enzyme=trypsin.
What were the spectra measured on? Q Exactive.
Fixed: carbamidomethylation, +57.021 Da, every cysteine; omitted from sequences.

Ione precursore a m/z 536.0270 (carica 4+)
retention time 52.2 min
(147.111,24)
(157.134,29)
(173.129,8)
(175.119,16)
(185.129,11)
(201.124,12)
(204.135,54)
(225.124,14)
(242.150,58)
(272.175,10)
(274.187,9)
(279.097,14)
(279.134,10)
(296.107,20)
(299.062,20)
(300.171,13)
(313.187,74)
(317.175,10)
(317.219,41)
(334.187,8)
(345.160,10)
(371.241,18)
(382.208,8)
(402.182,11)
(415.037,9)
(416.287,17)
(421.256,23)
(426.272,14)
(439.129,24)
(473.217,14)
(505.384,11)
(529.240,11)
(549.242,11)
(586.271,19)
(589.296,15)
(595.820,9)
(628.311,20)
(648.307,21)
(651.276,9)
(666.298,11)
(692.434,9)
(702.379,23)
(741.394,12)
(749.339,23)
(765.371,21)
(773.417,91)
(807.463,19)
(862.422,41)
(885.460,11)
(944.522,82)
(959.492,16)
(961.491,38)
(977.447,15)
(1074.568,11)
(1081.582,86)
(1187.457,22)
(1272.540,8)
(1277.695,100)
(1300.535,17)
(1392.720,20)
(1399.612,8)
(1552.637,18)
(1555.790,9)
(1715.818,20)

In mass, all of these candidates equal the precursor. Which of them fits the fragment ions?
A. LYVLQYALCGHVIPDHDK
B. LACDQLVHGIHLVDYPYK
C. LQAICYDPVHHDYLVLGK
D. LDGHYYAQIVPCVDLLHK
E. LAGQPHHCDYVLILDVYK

The answer is LQAICYDPVHHDYLVLGK, option C.

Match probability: 99%
Fragment matches: 147.111 y1 | 204.135 y2 | 317.219 y3 | 416.287 y4 | 692.434 y6 | 807.463 y7 | 944.522 y8 | 1081.582 y9 | 1277.695 y11 | 1392.720 y12 | 1555.790 y13 | 1715.818 y14 | 242.150 b2 | 313.187 b3 | 426.272 b4 | 225.124 b2-NH3 | 157.134 int. AI-CO | 185.129 int. AI | 279.097 int. YD | 334.187 int. PVH | 345.160 int. AIC | 439.129 int. CYD | 473.217 int. QAIC | 529.240 int. HDYL | 586.271 int. PVHHD | 749.339 int. PVHHDY